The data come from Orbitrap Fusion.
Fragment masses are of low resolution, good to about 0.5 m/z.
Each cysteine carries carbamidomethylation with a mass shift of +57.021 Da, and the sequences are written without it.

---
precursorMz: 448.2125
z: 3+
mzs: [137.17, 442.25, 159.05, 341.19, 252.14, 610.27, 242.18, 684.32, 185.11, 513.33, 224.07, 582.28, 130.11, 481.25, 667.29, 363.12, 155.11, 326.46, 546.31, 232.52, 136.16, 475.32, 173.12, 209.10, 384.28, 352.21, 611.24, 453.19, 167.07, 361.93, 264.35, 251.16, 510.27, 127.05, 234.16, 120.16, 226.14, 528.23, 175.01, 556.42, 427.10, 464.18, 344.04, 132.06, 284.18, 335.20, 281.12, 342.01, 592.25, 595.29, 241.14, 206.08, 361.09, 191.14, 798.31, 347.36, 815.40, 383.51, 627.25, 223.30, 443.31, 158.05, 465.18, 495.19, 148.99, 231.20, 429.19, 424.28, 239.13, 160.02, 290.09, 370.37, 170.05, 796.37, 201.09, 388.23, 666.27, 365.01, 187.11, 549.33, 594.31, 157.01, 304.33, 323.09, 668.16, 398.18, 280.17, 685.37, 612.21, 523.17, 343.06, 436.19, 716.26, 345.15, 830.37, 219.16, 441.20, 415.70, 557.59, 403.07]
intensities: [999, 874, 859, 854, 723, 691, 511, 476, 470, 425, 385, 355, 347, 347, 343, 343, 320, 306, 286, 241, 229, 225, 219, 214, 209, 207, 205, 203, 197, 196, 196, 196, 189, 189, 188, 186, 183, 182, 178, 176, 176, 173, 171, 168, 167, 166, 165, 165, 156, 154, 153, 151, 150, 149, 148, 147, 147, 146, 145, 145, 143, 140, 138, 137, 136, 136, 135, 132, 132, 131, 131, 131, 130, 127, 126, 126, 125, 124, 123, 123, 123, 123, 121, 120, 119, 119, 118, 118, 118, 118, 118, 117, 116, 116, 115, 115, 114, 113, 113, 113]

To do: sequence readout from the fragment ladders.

The precursor has m/z 448.2125 and charge 3+, which gives a neutral mass of 1341.616 Da.

y series (read from the C-terminus; start 19.018, water plus a proton):
y? 185.11: +166.09 = an unassigned stretch
y? 242.18: +57.07 = G
y? 341.19: +99.01 = V
y? 442.25: +101.06 = T
y? 513.33: +71.08 = A
y? 627.25: +113.92 = N
y? 684.32: +57.07 = G
y? 815.40: +131.08 = M
MH+ minus the last y ion: 527.22 = an unassigned stretch

b ions read from the N-terminal end; the starting point is a proton (1.007):
b2 219.16: +218.15 = a mass that would fit A + F, or A + M(+15.99), or M + S
b3 290.09: +70.93 = A
b4 427.10: +137.01 = H
b5 528.23: +101.13 = T
b7 716.26: +188.03 = a mass that would fit G + M, or S + T
b8 830.37: +114.11 = N

That gives {218.15}AHTMGNATVG{166.09}; these steps do not settle the rest.

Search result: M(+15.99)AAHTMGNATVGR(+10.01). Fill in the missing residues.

M(+15.99)A weighs 218.073, for the gap of 218.15.
R(+10.01) weighs 166.109, for the gap of 166.09.
Calculated mass 1341.616 Da; observed 1341.616 Da.

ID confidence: very strong, 99%
Annotation: [(442.25, "y_4"), (341.19, "y_3"), (242.18, "y_2"), (684.32, "y_7"), (185.11, "y_1"), (513.33, "y_5"), (224.07, "y_2-H2O"), (167.07, "y_1-H2O"), (528.23, "b_5"), (427.10, "b_4"), (815.40, "y_8"), (627.25, "y_6"), (443.31, "y_4 iso1"), (424.28, "y_4-H2O"), (290.09, "b_3"), (201.09, "b_2-H2O"), (685.37, "y_7 iso1"), (716.26, "b_7"), (830.37, "b_8"), (219.16, "b_2"), (415.70, "b_8 2+")]